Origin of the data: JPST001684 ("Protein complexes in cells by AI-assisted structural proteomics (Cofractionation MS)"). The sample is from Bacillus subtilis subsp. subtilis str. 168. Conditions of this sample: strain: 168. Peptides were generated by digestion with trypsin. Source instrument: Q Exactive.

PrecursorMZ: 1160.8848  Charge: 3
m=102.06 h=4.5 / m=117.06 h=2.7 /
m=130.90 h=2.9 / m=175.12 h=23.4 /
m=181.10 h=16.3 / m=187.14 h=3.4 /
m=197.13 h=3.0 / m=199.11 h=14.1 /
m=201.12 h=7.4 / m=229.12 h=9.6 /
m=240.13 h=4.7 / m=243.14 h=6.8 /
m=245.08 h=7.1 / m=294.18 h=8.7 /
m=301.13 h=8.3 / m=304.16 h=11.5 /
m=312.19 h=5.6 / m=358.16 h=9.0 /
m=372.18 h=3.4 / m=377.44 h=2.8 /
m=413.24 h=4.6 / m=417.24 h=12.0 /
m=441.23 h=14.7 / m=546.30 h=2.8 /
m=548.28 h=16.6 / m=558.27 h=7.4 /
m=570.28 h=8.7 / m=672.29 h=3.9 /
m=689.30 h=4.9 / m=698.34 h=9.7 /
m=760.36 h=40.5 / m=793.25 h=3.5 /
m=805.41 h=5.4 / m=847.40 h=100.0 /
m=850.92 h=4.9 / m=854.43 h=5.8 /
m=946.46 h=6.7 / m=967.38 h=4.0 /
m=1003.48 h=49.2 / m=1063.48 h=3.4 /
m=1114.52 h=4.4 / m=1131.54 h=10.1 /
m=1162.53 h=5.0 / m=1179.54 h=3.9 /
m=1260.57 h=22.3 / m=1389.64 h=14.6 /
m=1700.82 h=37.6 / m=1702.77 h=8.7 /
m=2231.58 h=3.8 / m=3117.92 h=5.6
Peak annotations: y1 175.12, y2 304.16, y3 417.24, y4 548.28, y6 760.36, y7 847.40, y8 946.46, y9 1003.48, y10 1131.54, y11 1260.57, y12 1389.64, y15 1700.82, y15^2 850.92, b4 372.18, b5 558.27, y10-17 1114.52, b3-18 240.13, PT-18 internal 181.10, VP internal 197.13, PT internal 199.11, DL-28 internal 201.12, DL internal 229.12, LE internal 243.14, ED internal 245.08, PTL-18 internal 294.18, NW internal 301.13, PTL internal 312.19, EDL internal 358.16, PTLE internal 441.23, PTLEE internal 570.28, PTLEEQ internal 698.34, E immonium 102.06
Ranked matches: {"ASVNWM(+15.99)YDLVEDLEVPTLEEQGVSPDMIER": "90%"}
PTMs: oxidation on M6
Elemental formula: C151H234N36O54S2
Calculated mass: 3479.6113 Da
Backbone bonds with an ion: 14 of 29
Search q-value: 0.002
Precursor neutral mass: 3479.633 Da
Residues the ladder does not order: A1-N4, M6-V15, P16-L18, P25-D26